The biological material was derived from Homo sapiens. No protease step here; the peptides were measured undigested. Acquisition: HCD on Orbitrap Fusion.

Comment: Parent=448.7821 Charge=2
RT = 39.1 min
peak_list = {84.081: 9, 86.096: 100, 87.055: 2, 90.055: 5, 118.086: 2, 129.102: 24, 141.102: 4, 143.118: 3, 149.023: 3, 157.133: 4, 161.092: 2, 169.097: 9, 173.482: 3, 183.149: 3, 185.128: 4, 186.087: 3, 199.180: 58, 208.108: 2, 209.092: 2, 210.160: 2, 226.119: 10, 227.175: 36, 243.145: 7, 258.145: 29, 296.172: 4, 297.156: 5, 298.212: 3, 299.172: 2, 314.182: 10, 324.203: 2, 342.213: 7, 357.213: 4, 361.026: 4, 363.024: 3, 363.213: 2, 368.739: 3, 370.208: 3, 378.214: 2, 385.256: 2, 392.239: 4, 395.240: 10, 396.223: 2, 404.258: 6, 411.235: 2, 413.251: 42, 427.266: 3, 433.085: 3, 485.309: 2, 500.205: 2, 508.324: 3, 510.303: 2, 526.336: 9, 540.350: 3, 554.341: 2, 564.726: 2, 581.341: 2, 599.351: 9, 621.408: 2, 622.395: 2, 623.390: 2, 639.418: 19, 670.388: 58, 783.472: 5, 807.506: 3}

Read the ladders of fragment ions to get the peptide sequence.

The 2+ precursor at m/z 448.7821 corresponds to a neutral mass of 895.550 Da.

y series | from C-terminus | start H2O + H+ (19.018):
y1 90.055: +71.037 = A
y2 161.092: +71.037 = A
y3 258.145: +97.053 = P
y4 357.213: +99.068 = V
y5 485.309: +128.096 = K
y6 599.351: +114.042 = N
y7 670.388: +71.037 = A
y8 783.472: +113.084 = L/I
Subtracting the last y ion from MH+: 113.08 = L/I

b-ion series, N-terminus onward, starting at 1.007 (a proton):
b2 227.175: +226.168 = tentatively L/I + L/I
b3 298.212: +71.037 = A
b5 540.350: +242.138 = perhaps E + L/I, or K + N (order unknown)
b6 639.418: +99.068 = V
b8 807.506: +168.088 = perhaps A + P (order unknown)
Going from the last b ion to the whole peptide (MH+ minus water): 71.04 = A

The peptide that matches is LLANKVPAA, with a calculated mass of 895.549 Da. Note that the steps do not separate L from I.

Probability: 99%
Annotated peaks: y1+ = 90.06 | y2+ = 161.09 | y3+ = 258.15 | y4+ = 357.21 | y5+ = 485.31 | y6+ = 599.35 | y7+ = 670.39 | y8+ = 783.47 | y8++ = 392.24 | b2+ = 227.18 | b3+ = 298.21 | b5+ = 540.35 | b6+ = 639.42 | b7++ = 368.74 | b8+ = 807.51 | b8++ = 404.26 | b6-H2O+ = 621.41 | b6-NH3+ = 622.40 | a2+ = 199.18 | PA-CO internal = 141.10 | LA-CO internal = 157.13 | PA internal = 169.10 | LA internal = 185.13 | AN internal = 186.09 | NK internal = 243.15 | LAN internal = 299.17 | ANK internal = 314.18 | NKV internal = 342.21 | ANKV internal = 413.25 | LANK internal = 427.27 | imm K-NH3 = 84.08 | imm L/I = 86.10 | imm N = 87.06